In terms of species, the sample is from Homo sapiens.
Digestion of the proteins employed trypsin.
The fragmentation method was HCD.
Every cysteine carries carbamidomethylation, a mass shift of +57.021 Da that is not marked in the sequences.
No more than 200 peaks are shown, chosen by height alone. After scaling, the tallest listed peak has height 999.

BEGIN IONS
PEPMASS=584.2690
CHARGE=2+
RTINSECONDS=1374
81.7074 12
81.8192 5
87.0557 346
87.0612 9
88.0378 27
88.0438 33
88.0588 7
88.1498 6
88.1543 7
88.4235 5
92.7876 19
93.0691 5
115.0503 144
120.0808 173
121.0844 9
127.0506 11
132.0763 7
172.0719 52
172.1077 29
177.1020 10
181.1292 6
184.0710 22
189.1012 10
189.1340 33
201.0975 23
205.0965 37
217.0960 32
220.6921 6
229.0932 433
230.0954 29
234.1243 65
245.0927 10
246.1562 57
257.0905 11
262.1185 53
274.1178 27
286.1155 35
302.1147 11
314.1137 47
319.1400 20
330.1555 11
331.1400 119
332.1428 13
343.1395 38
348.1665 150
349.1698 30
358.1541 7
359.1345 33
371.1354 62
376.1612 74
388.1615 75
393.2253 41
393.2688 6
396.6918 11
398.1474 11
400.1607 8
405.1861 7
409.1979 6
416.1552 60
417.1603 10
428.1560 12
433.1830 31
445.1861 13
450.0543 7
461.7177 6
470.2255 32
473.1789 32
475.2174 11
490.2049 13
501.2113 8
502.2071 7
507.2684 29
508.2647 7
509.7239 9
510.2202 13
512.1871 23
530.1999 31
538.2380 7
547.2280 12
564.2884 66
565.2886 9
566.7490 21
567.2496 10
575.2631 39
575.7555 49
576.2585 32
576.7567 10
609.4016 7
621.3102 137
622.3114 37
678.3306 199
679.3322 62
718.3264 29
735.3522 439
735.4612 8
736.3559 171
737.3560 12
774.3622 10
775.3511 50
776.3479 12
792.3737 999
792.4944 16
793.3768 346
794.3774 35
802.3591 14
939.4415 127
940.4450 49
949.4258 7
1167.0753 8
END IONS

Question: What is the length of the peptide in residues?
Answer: Number of residues: 13.

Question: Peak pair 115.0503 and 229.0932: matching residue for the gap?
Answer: They sit 114.0429 apart, and that matches asparagine (N) (residue mass 114.0429).

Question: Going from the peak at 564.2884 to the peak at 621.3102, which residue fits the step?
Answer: The separation is 57.0218, consistent with glycine (G) at residue mass 57.0215.

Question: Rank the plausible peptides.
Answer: GGNFGGGGGNFGR(+14.02) (prob. 0.99)

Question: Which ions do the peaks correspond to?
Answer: 189.1340 y1; 246.1562 y2; 393.2253 y3; 507.2684 y4; 564.2884 y5; 621.3102 y6; 678.3306 y7; 735.3522 y8; 792.3737 y9; 396.6918 y9++; 939.4415 y10; 470.2255 y10++; 115.0503 b2; 229.0932 b3; 376.1612 b4; 433.1830 b5; 490.2049 b6; 547.2280 b7; 172.1077 y1-NH3; 718.3264 y8-NH3; 775.3511 y9-NH3; 358.1541 b4-H2O; 359.1345 b4-NH3; 416.1552 b5-NH3; 473.1789 b6-NH3; 530.1999 b7-NH3; 87.0557 a2; 201.0975 a3; 348.1665 a4; 405.1861 a5; 575.2631 precursor-H2O++; 575.7555 precursor-NH3++; 172.0719 int(GN); 177.1020 int(FG-CO); 205.0965 int(FG); 234.1243 int(NF-CO); 262.1185 int(NF); 286.1155 int(GGGN); 319.1400 int(GNF); 120.0808 F immonium; 121.0844 F immonium isotope; 230.0954 b3 isotope; 349.1698 a4 isotope; 417.1603 b5-NH3 isotope; 565.2886 y5 isotope; 576.2585 precursor-NH3++ isotope; 576.7567 precursor-NH3++ 2nd isotope; 622.3114 y6 isotope; 679.3322 y7 isotope; 736.3559 y8 isotope; 737.3560 y8 2nd isotope; 776.3479 y9-NH3 isotope; 793.3768 y9 isotope; 794.3774 y9 2nd isotope; 940.4450 y10 isotope

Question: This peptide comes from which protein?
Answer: Heterogeneous nuclear ribonucleoprotein A3 (HNRNPA3, P51991), residues 227 to 239.

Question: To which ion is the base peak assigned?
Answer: Assignment for m/z 792.3737: y9, i.e. the last 9 residues (GGGGGNFGR), charge 1+.

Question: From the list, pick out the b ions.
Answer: b2, b3, b4, b5, b6 and b7.

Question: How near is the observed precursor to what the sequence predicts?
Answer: +1.5 ppm, based on a calculated m/z of 584.2681.